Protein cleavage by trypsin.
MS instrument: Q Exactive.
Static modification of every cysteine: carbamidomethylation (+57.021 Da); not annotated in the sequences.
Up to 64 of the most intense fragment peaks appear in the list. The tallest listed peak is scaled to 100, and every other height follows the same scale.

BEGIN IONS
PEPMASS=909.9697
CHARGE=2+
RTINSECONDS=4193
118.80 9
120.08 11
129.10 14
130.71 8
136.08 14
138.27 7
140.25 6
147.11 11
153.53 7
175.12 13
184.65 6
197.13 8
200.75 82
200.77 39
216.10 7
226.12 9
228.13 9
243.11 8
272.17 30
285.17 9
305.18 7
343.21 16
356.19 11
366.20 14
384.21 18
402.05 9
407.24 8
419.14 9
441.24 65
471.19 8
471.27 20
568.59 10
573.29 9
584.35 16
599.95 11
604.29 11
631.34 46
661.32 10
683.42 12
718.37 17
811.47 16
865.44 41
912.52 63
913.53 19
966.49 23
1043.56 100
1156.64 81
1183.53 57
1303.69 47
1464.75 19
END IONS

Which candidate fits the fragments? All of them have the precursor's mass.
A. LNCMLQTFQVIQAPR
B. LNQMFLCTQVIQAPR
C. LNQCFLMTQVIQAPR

C. Number of matched b and y ions: 8 for A, 10 for B and 12 for C.

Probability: 99%
Matched peaks:
175.12	y1
272.17	y2
343.21	y3
471.27	y4
584.35	y5
683.42	y6
811.47	y7
912.52	y8
1043.56	y9
1156.64	y10
228.13	b2
356.19	b3
120.08	imm F